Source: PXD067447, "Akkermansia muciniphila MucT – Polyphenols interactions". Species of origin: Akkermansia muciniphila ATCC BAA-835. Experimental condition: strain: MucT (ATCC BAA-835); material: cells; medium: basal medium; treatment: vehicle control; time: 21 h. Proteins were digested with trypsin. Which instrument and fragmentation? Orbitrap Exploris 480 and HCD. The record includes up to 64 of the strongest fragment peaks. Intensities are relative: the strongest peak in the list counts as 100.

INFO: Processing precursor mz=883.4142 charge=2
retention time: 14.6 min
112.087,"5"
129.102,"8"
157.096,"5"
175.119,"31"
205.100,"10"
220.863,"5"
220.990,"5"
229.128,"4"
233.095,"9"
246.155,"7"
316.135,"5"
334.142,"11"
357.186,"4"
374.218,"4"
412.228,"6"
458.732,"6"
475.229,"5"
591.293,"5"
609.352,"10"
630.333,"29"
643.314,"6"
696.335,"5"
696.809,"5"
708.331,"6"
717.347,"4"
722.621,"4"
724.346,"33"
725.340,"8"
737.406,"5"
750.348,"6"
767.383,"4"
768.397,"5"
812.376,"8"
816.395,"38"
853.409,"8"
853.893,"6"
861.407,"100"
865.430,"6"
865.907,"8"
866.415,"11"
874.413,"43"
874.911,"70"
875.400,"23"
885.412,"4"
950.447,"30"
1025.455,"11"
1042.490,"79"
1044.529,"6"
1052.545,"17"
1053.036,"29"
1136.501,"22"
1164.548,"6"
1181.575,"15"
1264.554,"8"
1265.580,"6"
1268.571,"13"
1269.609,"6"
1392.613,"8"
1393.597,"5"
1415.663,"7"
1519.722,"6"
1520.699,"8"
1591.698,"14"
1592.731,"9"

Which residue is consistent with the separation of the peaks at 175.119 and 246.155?
Peak-to-peak difference 71.036; matches alanine (A), residue mass 71.037.

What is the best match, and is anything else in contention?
{"TMTFSRPEGEQQQAR": "90%"}

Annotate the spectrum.
ion	m/z
y1	175.119
y2	246.155
y3	374.218
y5	630.333
y7	816.395
y9	1042.490
y11^2+	643.314
y13^2+	767.383
b2	233.095
b3	334.142
b6	724.346
b8	950.447
b10	1136.501
b11	1264.554
b12	1392.613
b12^2+	696.809
b13	1520.699
b14	1591.698
y2-17	229.128
y3-17	357.186
y9-17	1025.455
y10-17	1181.575
y10-17^2+	591.293
y12-17	1415.663
y12-17^2+	708.331
b3-18	316.135
a2	205.100
p-18^2+	874.413
p-17^2+	874.911
immonium R-17	112.087

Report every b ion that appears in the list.
b2, b3, b6, b8, b10, b11, b12, b13 and b14.

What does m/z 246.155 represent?
The identity of the m/z 246.155 peak is y2: the last 2 residues (AR), charge 1+.

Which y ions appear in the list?
y1, y2, y3, y5, y7, y9, y11 and y13.

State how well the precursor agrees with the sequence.
The theoretical m/z is 883.4179, which gives an error of -4.2 ppm.